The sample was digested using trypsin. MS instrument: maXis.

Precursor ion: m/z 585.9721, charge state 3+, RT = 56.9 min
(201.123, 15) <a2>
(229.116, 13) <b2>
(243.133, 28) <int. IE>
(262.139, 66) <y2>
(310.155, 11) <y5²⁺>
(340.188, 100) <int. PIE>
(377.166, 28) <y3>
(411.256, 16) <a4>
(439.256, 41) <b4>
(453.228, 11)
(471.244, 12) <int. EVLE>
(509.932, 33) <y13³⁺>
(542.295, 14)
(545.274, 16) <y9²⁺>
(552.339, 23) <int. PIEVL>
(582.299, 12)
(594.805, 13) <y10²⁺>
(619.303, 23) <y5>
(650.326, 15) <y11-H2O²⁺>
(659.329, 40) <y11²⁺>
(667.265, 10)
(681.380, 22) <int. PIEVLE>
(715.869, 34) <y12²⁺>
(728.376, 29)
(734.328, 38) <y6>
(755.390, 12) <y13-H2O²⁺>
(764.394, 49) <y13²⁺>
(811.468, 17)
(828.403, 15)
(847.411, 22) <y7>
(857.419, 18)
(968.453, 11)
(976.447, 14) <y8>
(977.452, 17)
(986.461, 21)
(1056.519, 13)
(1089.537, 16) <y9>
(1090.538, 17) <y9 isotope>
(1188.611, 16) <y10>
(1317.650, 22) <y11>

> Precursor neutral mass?
The neutral mass is 1754.894 Da, from (m/z − 1.00728) × 3.

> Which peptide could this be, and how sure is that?
DIPIEVLELDNKN[+0.9840]DK (fairly high, 95%)